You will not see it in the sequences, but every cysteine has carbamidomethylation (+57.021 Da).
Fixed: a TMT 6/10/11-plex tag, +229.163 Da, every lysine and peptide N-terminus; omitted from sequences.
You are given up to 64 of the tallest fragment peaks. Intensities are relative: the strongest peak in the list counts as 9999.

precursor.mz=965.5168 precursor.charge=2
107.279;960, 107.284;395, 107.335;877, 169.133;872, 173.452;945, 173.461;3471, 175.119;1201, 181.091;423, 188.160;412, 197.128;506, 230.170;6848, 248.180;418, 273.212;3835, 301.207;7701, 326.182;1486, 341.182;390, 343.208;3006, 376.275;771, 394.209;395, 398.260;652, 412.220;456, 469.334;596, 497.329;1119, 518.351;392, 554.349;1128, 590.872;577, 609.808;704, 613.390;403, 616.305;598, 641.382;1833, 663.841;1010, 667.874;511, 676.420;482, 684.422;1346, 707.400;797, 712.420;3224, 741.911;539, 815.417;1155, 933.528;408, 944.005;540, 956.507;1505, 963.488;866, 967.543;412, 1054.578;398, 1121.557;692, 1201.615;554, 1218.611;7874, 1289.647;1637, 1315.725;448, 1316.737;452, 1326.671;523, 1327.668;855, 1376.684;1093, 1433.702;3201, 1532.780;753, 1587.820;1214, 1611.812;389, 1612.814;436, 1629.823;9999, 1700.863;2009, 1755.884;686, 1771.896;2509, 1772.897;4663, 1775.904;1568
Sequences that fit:
#1 APVGSAPGTSFLGSEPAR: 0.99
PTMs: only the fixed ones | Elemental formula: C82[13C]4H137N22[15N]O27 | Error: +1.6 ppm | Protein: Phytanoyl-CoA dioxygenase domain-containing protein 1 (PHYHD1, Q5SRE7) | Organism: Homo sapiens | Observed mass: 1929.019 Da
Interpreted peaks: 1629.823 y17; 1218.611 y12; 301.207 b1; 230.170 whole tag; 273.212 a1; 712.420 b6; 1433.702 y15; 343.208 y3; 641.382 b5; 1289.647 y13; 956.507 prec-H2O(2+); 326.182 y3-NH3; 684.422 a6; 1587.820 b15; 175.119 y1; 815.417 y17(2+); 554.349 b4; 497.329 b3; 1376.684 y14; 169.133 internal-PV-CO; 963.488 y9; 1532.780 y16; 609.808 y12(2+); 1121.557 y11; 398.260 b2; 616.305 y6; 469.334 a3; 197.128 internal-PV; 412.220 internal-PVGSA; 1612.814 y17-H2O 13C; 967.543 b9; 613.390 a5; 1054.578 b10; 341.182 internal-PVGS; 1611.812 y17-H2O

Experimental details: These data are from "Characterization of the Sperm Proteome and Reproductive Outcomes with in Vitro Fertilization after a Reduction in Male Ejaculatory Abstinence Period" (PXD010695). Taxon: Homo sapiens. Experimental condition: material: sperm from semen; clinical group: normal. The proteins underwent trypsin digestion. Instrument and fragmentation method: Orbitrap Fusion, HCD.